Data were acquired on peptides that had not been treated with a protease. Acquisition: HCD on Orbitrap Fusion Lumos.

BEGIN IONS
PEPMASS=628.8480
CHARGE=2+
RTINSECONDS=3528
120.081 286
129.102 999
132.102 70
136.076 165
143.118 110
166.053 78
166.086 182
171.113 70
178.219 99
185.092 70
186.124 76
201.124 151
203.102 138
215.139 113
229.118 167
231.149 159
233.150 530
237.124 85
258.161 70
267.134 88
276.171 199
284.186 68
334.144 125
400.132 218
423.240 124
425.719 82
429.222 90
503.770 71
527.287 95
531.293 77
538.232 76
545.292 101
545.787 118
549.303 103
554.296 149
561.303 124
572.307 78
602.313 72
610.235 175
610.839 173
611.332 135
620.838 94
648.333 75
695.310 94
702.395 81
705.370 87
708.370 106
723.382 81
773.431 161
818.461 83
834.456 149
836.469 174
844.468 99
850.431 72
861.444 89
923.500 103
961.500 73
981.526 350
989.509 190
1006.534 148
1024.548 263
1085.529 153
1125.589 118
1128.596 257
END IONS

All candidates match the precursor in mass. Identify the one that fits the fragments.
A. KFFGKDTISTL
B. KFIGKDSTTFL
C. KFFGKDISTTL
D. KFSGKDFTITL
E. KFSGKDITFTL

C
Matched fragment ions of the b and y series: 10 for A, 5 for B, 12 for C, 7 for D and 7 for E.

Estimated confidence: very high
Ions assigned:
* 132.102 = y1 +L
* 233.150 = y2 +T
* 834.456 = y8
* 981.526 = y9 +F
* 1128.596 = y10 +F
* 276.171 = b2 +KF
* 423.240 = b3 +F
* 723.382 = b6 +GKD
* 836.469 = b7 +I
* 923.500 = b8 +S
* 1024.548 = b9 +T
* 1125.589 = b10 +T
* 215.139 = y2-H2O
* 258.161 = b2-H2O
* 705.370 = b6-H2O
* 818.461 = b7-H2O
* 1006.534 = b9-H2O
* 503.770 = b9-H2O++
* 554.296 = b10-H2O++
* 120.081 = imm F